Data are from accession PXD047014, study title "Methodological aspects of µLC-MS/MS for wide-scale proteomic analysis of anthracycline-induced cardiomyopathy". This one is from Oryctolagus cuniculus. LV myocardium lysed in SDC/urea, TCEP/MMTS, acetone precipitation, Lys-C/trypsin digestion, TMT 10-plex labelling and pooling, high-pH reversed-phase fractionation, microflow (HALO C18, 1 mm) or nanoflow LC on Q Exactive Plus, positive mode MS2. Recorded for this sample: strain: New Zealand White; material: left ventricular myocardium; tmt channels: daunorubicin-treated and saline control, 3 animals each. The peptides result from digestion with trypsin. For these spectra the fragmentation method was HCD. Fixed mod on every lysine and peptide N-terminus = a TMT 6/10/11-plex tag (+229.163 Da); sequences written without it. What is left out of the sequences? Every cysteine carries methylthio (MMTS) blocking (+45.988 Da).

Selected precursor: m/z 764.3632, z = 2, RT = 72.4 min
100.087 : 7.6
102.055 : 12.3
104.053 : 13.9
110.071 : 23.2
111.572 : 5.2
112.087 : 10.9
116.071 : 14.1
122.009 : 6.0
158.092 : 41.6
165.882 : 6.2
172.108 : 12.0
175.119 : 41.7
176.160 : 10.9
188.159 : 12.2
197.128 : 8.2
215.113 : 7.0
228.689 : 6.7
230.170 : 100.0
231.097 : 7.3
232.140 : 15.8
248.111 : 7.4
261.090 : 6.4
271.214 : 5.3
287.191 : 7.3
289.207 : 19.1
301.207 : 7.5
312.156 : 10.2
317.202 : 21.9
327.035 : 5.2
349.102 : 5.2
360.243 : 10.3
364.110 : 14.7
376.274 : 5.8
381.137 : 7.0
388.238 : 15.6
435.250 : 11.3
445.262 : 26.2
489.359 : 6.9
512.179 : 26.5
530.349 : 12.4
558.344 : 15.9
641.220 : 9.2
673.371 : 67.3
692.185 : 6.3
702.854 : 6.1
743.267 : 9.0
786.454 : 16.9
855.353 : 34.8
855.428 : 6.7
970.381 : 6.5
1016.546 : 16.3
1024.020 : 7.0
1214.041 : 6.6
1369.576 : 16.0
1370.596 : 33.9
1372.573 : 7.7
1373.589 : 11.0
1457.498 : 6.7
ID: SAGLDLTEMCGR (99%)
Chemical formula: C58[13C]4H107N16[15N]O21S3
Monoisotopic mass: 1526.7094 Da
Precursor error: +1.6 ppm
Share of listed intensity explained: 66%
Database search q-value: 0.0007
From protein: Enoyl-CoA delta isomerase 1, mitochondrial (ECI1, G1U0Y6)
Observed mass: 1526.712 Da
Termini: one end was not made by the enzyme
Fragment ions:
| m/z | ion |
|---|---|
| 102.055 | imm. E |
| 104.053 | imm. M |
| 112.087 | imm. R-NH3 |
| 158.092 | y1-NH3 |
| 175.119 | y1 |
| 215.113 | y2-NH3 |
| 230.170 | cleaved tag |
| 231.097 | int(TE) |
| 232.140 | y2 |
| 261.090 | int(EM) |
| 289.207 | a1 |
| 317.202 | b1 |
| 360.243 | a2 |
| 364.110 | y3-NH3 |
| 381.137 | y3 |
| 388.238 | b2 |
| 445.262 | b3 |
| 512.179 | y4 |
| 530.349 | a4 |
| 558.344 | b4 |
| 641.220 | y5 |
| 673.371 | b5 |
| 786.454 | b6 |
| 855.353 | y7 |
| 970.381 | y8 |
| 1016.546 | b8 |